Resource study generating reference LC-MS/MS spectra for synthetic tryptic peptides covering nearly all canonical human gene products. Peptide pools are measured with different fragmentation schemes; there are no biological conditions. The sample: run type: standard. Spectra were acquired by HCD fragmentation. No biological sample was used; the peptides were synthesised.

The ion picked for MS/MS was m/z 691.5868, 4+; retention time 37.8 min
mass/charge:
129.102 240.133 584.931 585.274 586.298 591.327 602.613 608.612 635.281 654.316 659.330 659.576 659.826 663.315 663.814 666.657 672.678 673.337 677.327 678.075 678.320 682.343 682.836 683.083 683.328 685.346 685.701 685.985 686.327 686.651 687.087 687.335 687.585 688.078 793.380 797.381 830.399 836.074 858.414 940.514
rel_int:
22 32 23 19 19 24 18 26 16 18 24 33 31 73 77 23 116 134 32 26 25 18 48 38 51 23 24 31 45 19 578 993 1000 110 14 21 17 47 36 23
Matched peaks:
y1-H2O	129.102
b2-H2O	240.133
b14+++	584.931
y10++	586.298
b15+++	608.612
y22++++	659.330
y22++++ isotope	659.576
y22++++ 2nd isotope	659.826
precursor-H2O++++	687.087
precursor-NH3++++	687.335
precursor-NH3++++ isotope	687.585
y20+++	793.380
y21+++	836.074
y14++	858.414
y8	940.514
What it could be:
  EKQSNEFGKPFYHC[+57.0215]ASYVVTPFK (prob. 90%)
PTMs: carbamidomethylation on C14
Elemental formula: C128H183N31O36S
Precursor error: +0.7 ppm
Intensity explained: 73%
Residues the ladder does not order: S4-K9, P10-H13, S16-K23